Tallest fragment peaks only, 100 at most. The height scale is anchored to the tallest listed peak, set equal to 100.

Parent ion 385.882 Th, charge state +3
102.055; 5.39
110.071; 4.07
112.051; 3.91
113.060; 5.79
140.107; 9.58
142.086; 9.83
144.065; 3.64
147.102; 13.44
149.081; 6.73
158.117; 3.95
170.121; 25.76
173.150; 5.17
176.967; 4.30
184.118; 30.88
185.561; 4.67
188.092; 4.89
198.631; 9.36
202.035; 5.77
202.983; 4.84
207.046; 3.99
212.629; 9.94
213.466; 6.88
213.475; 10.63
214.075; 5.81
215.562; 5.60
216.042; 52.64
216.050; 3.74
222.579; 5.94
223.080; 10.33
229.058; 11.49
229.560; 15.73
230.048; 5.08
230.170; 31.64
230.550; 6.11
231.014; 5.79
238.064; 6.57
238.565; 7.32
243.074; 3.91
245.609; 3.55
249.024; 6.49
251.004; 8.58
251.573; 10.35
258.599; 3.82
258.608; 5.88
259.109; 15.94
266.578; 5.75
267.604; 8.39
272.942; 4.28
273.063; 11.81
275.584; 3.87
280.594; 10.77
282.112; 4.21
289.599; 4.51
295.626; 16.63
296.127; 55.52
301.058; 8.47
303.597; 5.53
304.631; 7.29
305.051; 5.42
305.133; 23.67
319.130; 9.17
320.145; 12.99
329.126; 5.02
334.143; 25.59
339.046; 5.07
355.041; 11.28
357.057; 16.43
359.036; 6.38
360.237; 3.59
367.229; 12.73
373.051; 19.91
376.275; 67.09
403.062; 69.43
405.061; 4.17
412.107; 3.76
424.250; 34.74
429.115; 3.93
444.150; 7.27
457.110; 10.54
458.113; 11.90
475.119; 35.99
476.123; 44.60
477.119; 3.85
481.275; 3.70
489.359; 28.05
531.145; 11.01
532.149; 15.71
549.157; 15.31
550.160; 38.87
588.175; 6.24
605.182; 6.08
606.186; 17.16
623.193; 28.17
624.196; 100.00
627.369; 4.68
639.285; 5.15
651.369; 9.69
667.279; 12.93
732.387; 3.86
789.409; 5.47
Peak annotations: 230.170: intact tag | 376.275: y1+ | 489.359: y2+ | 639.285: a5+ | 667.279: b5+
Suggested sequence: [+42.0106]-M[+15.9949]SLNYIK[+229.1629]
Est. probability: 0.80
Close rivals: none

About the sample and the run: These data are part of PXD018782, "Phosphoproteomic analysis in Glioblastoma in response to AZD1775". Taxonomy: Homo sapiens. Conditions of this sample: strain: patient-derived xenograft line GBM84; material: glioblastoma xenograft tumour tissue; health: glioblastoma; method: TMT10plex labelling. Digest: trypsin. Fragmentation by HCD.